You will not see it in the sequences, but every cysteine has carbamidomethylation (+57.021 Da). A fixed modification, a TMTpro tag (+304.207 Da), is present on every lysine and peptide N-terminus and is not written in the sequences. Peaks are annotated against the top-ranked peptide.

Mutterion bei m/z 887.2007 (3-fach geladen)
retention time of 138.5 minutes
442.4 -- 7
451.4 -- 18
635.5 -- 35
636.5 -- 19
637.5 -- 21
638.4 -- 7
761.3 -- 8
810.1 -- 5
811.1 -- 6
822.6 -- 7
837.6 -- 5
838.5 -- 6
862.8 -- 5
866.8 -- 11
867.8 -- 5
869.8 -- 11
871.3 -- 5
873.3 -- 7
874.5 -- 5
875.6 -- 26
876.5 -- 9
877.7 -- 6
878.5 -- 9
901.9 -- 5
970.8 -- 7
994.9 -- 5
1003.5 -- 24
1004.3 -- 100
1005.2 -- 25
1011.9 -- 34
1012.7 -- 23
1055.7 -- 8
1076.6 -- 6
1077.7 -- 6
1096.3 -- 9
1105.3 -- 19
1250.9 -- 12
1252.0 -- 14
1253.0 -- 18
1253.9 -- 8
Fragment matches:
1105.3 → b16++
451.4 → y1
1096.3 → b16-H2O++
1055.7 → y4
442.4 → y2++
822.6 → b14-H2O++
837.6 → y10++
Suggested sequence: NVQGLGITIAGYIGDKK [0.90]
Mods: only the fixed ones
Monoisotopic mass: 2658.5890 Da
Precursor error: -3.3 ppm
Intensity explained: 13%
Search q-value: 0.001
Organism: Homo sapiens
Order not shown by the fragments: N1-I7, T8-I13, G14-D15

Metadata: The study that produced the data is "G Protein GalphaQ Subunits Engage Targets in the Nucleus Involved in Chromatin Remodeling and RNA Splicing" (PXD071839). Sampled organism(s): Homo sapiens. Sample details: strain: HEK293A; material: cells; extract: streptavidin pulldown of biotinylated proteins; multiplexed conditions: Galphaq(Q209L)-TurboID, Galphaq(wild type)-TurboID, TurboID-CaaX control. Proteolysis: trypsin. Acquired on Orbitrap Fusion with CID. Expect fragment mass errors of up to 0.5 m/z.